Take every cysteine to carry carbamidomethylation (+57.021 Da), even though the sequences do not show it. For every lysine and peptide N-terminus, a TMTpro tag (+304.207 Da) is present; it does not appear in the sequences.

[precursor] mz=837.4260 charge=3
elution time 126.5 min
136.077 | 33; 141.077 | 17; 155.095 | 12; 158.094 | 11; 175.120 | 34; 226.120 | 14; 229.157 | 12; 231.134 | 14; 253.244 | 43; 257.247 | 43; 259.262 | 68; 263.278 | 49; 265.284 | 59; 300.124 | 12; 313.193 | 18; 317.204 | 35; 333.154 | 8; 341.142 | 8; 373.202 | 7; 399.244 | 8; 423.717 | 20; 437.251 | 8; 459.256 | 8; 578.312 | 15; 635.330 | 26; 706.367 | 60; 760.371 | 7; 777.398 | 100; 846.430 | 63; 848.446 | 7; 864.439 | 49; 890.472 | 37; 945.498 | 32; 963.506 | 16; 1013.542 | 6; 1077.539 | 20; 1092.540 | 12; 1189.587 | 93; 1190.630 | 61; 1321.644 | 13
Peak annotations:
imm(Y)	136.077
y1-NH3	158.094
y1	175.120
internal PQ	226.120
y3	437.251
b3	578.312
b4	635.330
b5	706.367
y6-NH3	760.371
b6	777.398
b7-H2O	846.430
b7	864.439
y7	890.472
b8-H2O	945.498
b8	963.506
b9	1077.539
y9	1092.540
y10	1189.587
b10	1190.630
Candidates, best first:
1. DSAGAASVNLMPSDLPQDVYR | confident
Precursor error: +4.7 ppm | Order not shown by the fragments: D1-A3, S13-D14, L15-D18, V19-Y20

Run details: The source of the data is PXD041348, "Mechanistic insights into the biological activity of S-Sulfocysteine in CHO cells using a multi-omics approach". The sample was sourced from Cricetulus griseus. Recorded for this sample: run type: fraction series; strain: CHO-K1 GS; material: cells; extract: tryptic peptides, high pH reversed-phase fraction; fraction: fraction 2. The peptides come from proteins digested with trypsin. Instrument of acquisition: timsTOF Pro.